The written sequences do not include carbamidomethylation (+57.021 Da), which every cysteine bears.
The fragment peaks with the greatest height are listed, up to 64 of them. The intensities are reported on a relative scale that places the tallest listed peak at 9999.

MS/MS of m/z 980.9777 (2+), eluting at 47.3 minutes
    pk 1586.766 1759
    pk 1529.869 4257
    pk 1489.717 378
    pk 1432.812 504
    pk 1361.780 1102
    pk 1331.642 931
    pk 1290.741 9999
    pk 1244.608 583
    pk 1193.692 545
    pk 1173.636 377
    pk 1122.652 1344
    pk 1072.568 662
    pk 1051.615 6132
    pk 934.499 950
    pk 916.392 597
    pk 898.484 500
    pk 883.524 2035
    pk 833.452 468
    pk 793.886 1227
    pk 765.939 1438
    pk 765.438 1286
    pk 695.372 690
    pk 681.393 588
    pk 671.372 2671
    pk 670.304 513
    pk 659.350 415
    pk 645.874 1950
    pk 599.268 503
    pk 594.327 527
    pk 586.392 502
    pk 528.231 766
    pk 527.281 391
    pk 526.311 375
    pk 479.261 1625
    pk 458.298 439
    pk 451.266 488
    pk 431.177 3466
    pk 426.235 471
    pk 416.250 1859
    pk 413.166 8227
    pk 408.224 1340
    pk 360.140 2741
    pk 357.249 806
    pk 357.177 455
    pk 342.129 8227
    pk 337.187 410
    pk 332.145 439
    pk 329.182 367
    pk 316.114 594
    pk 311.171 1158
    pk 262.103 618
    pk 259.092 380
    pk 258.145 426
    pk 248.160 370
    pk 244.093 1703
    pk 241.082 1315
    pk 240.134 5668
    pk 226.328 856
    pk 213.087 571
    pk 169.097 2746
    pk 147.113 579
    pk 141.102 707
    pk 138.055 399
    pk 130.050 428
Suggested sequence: SSSLPSASGDSSNLPSAPATK [90%]
Explained intensity: 14%; Backbone bonds with an ion: 10 of 20; Taxon: Rattus norvegicus
Labelled peaks:
ion	m/z
y1	147.113
y2	248.160
y4	416.250
y7	671.372
y11	1072.568
y13	1244.608
y14	1331.642
y16	1489.717
y17	1586.766
y17++	793.886
b3	262.103
b3-H2O	244.093
b4-H2O	357.177

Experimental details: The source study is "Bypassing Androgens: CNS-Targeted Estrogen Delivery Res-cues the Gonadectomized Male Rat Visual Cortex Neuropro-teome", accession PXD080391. The origin of the sample is Rattus norvegicus. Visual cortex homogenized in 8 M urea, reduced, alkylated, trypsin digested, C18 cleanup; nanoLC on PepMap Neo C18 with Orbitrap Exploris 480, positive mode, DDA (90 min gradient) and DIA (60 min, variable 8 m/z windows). Sample details: strain: Brown Norway; material: visual cortex; treatment: orchiectomy. The protease here was trypsin. Instrument for these spectra: Orbitrap Exploris 480.